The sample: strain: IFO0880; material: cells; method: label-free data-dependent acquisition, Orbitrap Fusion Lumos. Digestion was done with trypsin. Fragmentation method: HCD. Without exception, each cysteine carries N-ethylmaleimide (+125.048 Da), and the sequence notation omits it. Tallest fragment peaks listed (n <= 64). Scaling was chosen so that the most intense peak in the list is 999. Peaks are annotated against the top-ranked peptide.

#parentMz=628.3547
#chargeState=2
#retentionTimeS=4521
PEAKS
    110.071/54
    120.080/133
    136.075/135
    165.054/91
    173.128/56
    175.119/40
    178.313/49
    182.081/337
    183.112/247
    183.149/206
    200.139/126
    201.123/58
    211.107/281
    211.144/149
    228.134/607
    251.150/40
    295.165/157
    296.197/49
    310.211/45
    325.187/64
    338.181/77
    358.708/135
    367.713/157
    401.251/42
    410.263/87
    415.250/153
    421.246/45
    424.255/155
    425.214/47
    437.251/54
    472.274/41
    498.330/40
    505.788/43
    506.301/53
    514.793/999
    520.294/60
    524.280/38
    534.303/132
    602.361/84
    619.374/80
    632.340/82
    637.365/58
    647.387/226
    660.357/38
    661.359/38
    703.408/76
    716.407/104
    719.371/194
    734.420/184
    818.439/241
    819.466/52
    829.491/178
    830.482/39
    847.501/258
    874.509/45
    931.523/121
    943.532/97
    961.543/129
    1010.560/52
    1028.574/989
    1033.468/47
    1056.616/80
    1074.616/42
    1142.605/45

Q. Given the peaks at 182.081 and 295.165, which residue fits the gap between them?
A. For a gap of 113.084, the match is leucine or isoleucine (L/I), with residue mass 113.084.

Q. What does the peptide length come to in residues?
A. The peptide is 11 residues long.

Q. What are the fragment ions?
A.
182.08	y1
295.17	y2
632.34	y5
719.37	y6
818.44	y7
931.52	y8
1028.57	y9
514.79	y9(2+)
228.13	b2
325.19	b3
874.51	b8
961.54	b9
1010.56	y9-H2O
505.79	y9-H2O(2+)
211.11	b2-NH3
421.25	b4-NH3
943.53	b9-H2O
472.27	b9-H2O(2+)
1056.62	b10-H2O
200.14	a2
173.13	internal-LS-CO
183.11	internal-LS-H2O
183.15	internal-PL-CO
201.12	internal-LS
211.14	internal-PL
251.15	internal-HL
310.21	internal-PLV
338.18	internal-SHL
424.26	internal-NPLV
425.21	internal-SHLS
437.25	internal-LVSH
534.30	internal-PLVSH
647.39	internal-PLVSHL
110.07	imm. H
136.08	imm. Y

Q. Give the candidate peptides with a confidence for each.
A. LNPLVSHLSLY
Est. probability: 0.99